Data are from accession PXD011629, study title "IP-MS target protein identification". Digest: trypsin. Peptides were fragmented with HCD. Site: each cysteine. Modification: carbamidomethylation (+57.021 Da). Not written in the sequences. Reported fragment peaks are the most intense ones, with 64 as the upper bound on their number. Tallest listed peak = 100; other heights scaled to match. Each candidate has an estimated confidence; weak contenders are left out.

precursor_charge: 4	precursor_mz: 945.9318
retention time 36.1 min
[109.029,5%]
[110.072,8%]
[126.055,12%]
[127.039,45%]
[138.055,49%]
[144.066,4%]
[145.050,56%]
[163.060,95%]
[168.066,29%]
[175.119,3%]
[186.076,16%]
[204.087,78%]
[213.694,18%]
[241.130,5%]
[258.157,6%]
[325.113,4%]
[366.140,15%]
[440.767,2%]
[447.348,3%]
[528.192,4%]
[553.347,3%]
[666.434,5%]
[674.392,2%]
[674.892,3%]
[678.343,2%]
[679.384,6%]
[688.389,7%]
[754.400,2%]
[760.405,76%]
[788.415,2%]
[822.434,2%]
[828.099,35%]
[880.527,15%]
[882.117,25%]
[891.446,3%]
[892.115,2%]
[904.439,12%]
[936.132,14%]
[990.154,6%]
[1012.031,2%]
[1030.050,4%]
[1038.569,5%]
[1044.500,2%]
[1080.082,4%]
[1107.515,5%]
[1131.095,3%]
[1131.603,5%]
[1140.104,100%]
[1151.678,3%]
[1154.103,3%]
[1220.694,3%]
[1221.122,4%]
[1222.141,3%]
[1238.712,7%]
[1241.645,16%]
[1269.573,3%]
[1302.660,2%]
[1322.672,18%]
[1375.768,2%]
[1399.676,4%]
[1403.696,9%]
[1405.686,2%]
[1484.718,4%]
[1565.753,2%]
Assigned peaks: 110.072 [Imm-H], 138.055 [ox HexNAc fragment], 144.066 [ox HexNAc fragment], 168.066 [ox HexNAc-2H2O], 175.119 [y1], 186.076 [ox HexNAc-H2O], 204.087 [ox HexNAc], 241.130 [b2-NH3], 258.157 [b2], 366.140 [ox HexHexNAc], 440.767 [b8 2+], 528.192 [ox Hex2HexNAc], 553.347 [b5], 666.434 [b6], 679.384 [b13-H2O 2+], 688.389 [b13 2+], 760.405 [Y1 3+], 828.099 [Y2 3+], 880.527 [b8], 882.117 [Y3 3+], 936.132 [Y4 3+], 990.154 [Y5 3+], 1038.569 [Y0 2+], 1140.104 [Y1 2+], 1151.678 [b11], 1220.694 [b12-H2O], 1238.712 [b12], 1241.645 [Y2 2+], 1322.672 [Y3 2+], 1375.768 [b13], 1403.696 [Y4 2+], 1484.718 [Y5 2+]
Shortlist:
#1 TRPVVIVDASLSHPESVN(HexNAc2Hex8)R isolated at M+2, probability 90%
Mods: an N-glycan of composition HexNAc2Hex8 on N18; Theoretical neutral mass: 3777.6937 Da; Bonds covered: 8 of 18; Organism: Homo sapiens; Residues whose order the peaks leave open: T1-R2, P3-V5, V7-D8, A9-L11, P14-N18